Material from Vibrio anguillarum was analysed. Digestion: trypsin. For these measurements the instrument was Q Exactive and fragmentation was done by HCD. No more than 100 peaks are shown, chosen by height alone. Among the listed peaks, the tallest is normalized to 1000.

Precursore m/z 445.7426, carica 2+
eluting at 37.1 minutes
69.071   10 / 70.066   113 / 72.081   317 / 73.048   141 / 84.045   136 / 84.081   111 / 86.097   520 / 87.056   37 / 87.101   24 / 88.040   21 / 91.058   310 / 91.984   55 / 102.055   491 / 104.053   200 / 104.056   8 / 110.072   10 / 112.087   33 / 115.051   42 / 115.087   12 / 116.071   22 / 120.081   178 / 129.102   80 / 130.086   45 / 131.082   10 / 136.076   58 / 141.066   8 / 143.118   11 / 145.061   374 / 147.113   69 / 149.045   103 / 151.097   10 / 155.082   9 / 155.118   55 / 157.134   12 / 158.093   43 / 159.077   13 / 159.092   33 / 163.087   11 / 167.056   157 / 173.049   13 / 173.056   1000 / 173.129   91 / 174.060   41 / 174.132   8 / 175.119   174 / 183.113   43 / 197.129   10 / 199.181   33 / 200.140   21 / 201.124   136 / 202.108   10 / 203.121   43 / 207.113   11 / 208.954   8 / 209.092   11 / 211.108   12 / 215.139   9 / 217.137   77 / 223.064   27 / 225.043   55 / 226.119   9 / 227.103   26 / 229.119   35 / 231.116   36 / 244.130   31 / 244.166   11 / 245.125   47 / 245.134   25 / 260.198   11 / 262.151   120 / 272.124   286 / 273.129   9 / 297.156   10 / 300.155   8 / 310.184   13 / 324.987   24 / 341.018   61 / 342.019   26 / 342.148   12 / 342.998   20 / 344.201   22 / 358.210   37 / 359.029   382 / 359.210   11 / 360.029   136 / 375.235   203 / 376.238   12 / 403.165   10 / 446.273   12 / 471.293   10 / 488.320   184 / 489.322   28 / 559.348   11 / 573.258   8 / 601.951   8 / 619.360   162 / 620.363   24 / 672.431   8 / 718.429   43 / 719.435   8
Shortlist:
* (+43.01)-EVMLLSR - 90%
Matched intensity: 64%; Cleavages seen: 6 of 6; Protein: Phosphoenolpyruvate carboxylase (ppc, A0AAW4BCB9); Residues: 266-272
Annotation:
b(1) 173.056
imm(L/I) 86.097
imm(E) 102.055
a(1) 145.061
imm(V) 72.081
b(2) 272.124
y(3) 375.235
imm(M) 104.053
y(4) 488.320
y(1) 175.119
y(5) 619.360
imm(E-H2O) 84.045
int(LS) 201.124
y(2) 262.151
int(LS-CO) 173.129
int(ML-CO) 217.137
y(2)-NH3 245.125
y(6) 718.429
y(1)-NH3 158.093
int(VM-CO) 203.121
int(LS-H2O) 183.113
b(1) M+1 174.060
y(3)-NH3 358.210
int(VM) 231.116
imm(R-NH3) 112.087
a(2) 244.130
y(4) M+1 489.322
int(ML) 245.134
y(5) M+1 620.363
imm(L/I) M+1 87.101
int(VML) 344.201
y(5)(2+) 310.184
y(3) M+1 376.238
y(3)-NH3 M+1 359.210
b(3) 403.165
y(4)-NH3 471.293
b(2) M+1 273.129
y(6) M+1 719.435
int(LS-CO) M+1 174.132